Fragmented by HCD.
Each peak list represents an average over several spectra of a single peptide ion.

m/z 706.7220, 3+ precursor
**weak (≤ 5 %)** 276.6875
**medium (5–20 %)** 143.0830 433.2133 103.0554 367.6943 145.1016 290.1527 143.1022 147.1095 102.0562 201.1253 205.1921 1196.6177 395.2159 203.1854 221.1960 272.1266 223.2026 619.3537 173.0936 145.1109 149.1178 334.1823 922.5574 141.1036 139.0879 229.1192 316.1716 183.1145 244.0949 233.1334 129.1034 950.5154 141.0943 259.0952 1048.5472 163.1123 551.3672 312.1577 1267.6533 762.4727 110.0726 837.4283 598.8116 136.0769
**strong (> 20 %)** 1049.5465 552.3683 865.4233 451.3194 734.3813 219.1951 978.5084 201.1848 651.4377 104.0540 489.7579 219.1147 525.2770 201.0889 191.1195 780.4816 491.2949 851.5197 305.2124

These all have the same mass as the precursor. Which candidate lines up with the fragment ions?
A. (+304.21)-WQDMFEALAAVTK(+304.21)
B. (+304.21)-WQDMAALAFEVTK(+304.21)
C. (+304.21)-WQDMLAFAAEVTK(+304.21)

Best fit: C
Matching the b and y ions to the spectrum gives 8 for A, 9 for B and 15 for C.

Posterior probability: 99%
Peak annotations:
  102.06 E immonium
  104.05 M immonium
  143.08 internal AA
  173.09 internal AE-CO
  183.11 internal VT-H2O
  191.12 internal AF-CO
  201.09 internal AE
  201.13 internal VT
  219.11 internal AF
  229.12 internal EV
  244.09 internal QD
  272.13 internal AAE
  276.69 y2++
  290.15 internal AFA
  305.21 cleaved tag
  316.17 internal MLA
  451.32 y1+
  491.29 b1+
  552.37 y2+
  619.35 b2+
  651.44 y3+
  734.38 b3+
  762.47 y4-H2O+
  780.48 y4+
  837.43 a4+
  851.52 y5+
  865.42 b4+
  922.56 y6+
  950.52 a5+
  978.51 b5+
  1049.55 b6+
  1196.62 b7+
  1267.65 b8+